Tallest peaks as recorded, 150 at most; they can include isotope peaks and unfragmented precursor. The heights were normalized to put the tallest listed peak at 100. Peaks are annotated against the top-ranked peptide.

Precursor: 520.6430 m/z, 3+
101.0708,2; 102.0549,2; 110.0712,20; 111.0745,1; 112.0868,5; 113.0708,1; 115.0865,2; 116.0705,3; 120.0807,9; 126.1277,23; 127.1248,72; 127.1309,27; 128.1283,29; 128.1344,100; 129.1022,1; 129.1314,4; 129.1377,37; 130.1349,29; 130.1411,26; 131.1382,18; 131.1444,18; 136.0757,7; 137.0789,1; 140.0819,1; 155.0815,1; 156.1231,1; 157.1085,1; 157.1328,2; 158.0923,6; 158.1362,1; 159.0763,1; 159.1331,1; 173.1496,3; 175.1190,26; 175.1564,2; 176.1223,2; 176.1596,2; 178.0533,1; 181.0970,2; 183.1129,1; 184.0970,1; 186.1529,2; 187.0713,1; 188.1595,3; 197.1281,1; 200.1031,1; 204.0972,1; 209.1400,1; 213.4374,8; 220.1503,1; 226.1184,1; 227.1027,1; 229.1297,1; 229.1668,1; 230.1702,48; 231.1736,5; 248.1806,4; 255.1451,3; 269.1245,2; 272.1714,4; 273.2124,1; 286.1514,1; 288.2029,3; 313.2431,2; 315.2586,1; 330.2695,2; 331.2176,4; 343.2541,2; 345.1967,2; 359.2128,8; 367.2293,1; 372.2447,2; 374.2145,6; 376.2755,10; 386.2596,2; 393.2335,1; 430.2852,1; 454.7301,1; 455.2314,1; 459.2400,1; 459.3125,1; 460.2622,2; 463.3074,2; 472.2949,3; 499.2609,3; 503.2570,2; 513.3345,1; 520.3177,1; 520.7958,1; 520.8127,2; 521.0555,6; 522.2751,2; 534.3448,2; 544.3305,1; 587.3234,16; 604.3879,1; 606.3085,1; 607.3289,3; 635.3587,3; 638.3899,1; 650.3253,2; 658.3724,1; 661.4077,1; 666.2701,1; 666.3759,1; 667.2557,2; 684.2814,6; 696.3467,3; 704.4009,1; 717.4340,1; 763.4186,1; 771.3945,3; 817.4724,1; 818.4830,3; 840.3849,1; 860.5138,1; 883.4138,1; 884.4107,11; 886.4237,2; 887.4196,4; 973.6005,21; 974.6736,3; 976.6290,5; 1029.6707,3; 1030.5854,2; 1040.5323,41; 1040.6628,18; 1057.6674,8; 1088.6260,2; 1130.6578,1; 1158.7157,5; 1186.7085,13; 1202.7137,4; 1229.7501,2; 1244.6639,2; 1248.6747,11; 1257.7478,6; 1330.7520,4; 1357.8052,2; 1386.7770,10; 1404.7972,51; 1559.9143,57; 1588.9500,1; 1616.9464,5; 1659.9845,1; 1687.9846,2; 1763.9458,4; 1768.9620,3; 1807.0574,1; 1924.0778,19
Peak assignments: 101.07: Imm-Q, 102.05: Imm-E, 112.09: Imm-R-NH3, 126.13: reporter, 127.12: reporter, 127.13: reporter, 128.13: reporter, 128.13: reporter, 129.13: reporter, 129.14: reporter, 130.13: reporter, 130.14: reporter, 131.14: reporter, 131.14: reporter, 157.11: y_1-H2O, 158.09: y_1-NH3, 175.12: y_1, 176.12: y_1 13C, 230.17: cleaved tag, 231.17: cleaved tag 13C, 286.15: y_2-NH3, 331.22: a_1, 359.21: b_1, 374.21: y_3, 472.29: b_2, 503.26: y_4, 587.32: b_3, 860.51: y_5, 973.60: y_6, 1029.67: a_5, 1057.67: b_5, 1088.63: y_7, 1158.72: a_6, 1186.71: b_6, 1229.75: a_7, 1257.75: b_7, 1559.91: precursor
Rank 1: (tmt)-EIDLK(tmt)EAQR
How sure: very strong
Mods: a TMT 6/10/11-plex tag on the N-terminus and a TMT 6/10/11-plex tag on K5
Elemental formula: C62[13C]8H120N16[15N]2O21
Error: -0.8 ppm
Share of listed intensity explained: 61%
Bonds covered: 8 of 8
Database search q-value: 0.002
From protein: Density-regulated protein (DENR, O43583)
Protein's organism: Homo sapiens
Termini: one end was not made by the enzyme
Order not shown by the fragments: none

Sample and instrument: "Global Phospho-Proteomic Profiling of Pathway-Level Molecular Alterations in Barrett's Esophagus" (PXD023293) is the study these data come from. The material is from Homo sapiens. Sample conditions: material: esophageal biopsy; multiplexed: Barrett's esophagus, paired adjacent normal and non-Barrett's control biopsies. Cleavage enzyme: trypsin. Spectrometer: Q Exactive HF-X. Charge deconvolution was applied to those fragments whose charge was readable.